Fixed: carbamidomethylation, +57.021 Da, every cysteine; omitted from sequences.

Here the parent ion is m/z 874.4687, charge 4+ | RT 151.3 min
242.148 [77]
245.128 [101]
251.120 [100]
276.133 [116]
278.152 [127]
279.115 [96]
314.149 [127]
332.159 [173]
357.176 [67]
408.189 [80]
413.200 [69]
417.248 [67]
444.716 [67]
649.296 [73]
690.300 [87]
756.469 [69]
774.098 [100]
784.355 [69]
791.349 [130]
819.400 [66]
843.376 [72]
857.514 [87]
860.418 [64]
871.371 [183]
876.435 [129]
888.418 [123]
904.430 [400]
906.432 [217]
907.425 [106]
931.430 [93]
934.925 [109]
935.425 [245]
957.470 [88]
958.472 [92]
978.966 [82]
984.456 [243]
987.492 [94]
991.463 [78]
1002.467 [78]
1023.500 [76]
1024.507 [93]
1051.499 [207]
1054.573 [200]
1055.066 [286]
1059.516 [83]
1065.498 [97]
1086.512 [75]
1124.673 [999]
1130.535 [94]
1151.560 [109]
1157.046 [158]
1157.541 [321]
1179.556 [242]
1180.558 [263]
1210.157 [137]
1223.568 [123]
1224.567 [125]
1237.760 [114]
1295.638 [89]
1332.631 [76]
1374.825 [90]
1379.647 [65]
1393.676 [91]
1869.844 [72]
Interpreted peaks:
- 756.469: y7
- 857.514: y8 +T
- 1124.673: y11 +PAV
- 1237.760: y12 +I
- 1374.825: y13 +H
- 1054.573: y18++
- 1210.157: y21++ +PTL
- 279.115: b2 +MF
- 649.296: b5 +LQE
- 819.400: b7 +VA
- 906.432: b8 +S
- 888.418: b8-H2O
- 987.492: b9-H2O
- 1059.516: b10-NH3
- 251.120: a2
- 357.176: int QEV
- 408.189: int PFY
- 871.371: int PFYYYH
- 1055.066: y18++ isotope
Peptide candidates:
  MFLQEVASVAPTLPFYYYHIPAVTGVNVLVR	0.90
PTMs: none
Elemental formula: C167H252N38O42S
Calculated monoisotopic mass: 3493.8472 Da
Mass error: -0.4 ppm
Cleavages seen: 11 of 30
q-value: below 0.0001
Order not fixed by the main ion series: M1-F2, L3-E5, V6-A7, V9-A10, P11-L13, P14-Y18, P21-V23, G25-R31
Probably mixed in: FRCPETLFQPSFIGMESAGIHETTYNSIMK [z=4] - y2 278.152, b5 690.300, b6 791.349, b7 904.430, y8 957.470, b8 1051.499, y9 1086.512, b9 1179.556, y10 1223.568, y12 1393.676

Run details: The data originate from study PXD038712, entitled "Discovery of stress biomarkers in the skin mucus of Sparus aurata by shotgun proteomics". Source species: Sparus aurata. The sample: material: skin mucus; treatment: hypoxia. The protein sample was treated with trypsin for digestion. Instrument: Q Exactive.